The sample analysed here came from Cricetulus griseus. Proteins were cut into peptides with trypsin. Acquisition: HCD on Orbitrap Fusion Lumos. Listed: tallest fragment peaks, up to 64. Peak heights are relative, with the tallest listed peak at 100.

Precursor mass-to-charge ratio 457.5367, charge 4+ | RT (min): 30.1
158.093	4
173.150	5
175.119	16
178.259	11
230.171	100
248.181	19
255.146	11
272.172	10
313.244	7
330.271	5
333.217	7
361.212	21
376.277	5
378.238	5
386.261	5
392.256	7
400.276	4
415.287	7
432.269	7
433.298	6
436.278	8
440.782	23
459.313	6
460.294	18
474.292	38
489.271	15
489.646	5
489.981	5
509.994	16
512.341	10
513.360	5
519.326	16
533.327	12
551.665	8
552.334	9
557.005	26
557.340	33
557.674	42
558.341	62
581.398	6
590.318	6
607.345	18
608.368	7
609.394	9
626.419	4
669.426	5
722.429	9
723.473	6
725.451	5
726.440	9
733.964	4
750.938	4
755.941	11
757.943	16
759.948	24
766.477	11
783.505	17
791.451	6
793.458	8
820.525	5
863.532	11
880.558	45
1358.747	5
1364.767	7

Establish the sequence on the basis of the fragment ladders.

The precursor ion (m/z 457.5367, charge 4+) has a neutral mass of 1826.118 Da.

Reading from the C-terminal end, the y series starts at water plus a proton (19.018):
y1 175.119: +156.101 = R
y2 272.172: +97.053 = P
y(n) 783.505: +511.333 = an open gap
y(n) 880.558: +97.053 = P
What is left from the last y ion to MH+: 946.57 = an open gap

b ladder, starting at 1.007 for a proton, read from the N-terminus:
b1 361.212: +360.205 = M with the terminal +229.16
b2 489.271: +128.059 = Q
b3 590.318: +101.047 = T

Across the two ladders, b 590.318 to the complement of y 880.558: 357.26 = K(+229.16)

So far the sequence reads [+229.1629]-MQTK[+229.1629]P[511.333]PR, with masses in place of the unread parts.

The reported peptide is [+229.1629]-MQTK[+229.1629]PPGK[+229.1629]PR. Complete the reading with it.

- PGK[+229.1629]: calculated 511.332, observed 511.333
Whole peptide: calculated 1826.117 Da, measured 1826.118.

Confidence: secure, 99%
Marked peaks: y(1)-NH3+ = 158.093 | y(1)+ = 175.119 | tag ion = 230.171 | y(2)-NH3+ = 255.146 | y(2)+ = 272.172 | a(1)+ = 333.217 | b(1)+ = 361.212 | y(5)++ = 392.256 | y(6)-NH3++ = 432.269 | y(6)++ = 440.782 | b(4)++ = 474.292 | b(2)+ = 489.271 | y(9)+++ = 489.646 | y(9)+++ iso1 = 489.981 | int(PGK[+229.1629]) = 512.341 | b(8)+++ = 519.326 | b(3)+ = 590.318 | int(K[+229.1629]PPG) = 609.394 | y(4)-NH3+ = 669.426 | y(9)-NH3++ = 725.451 | y(9)++ = 733.964 | y(5)-NH3+ = 766.477 | y(5)+ = 783.505 | y(6)-NH3+ = 863.532 | y(6)+ = 880.558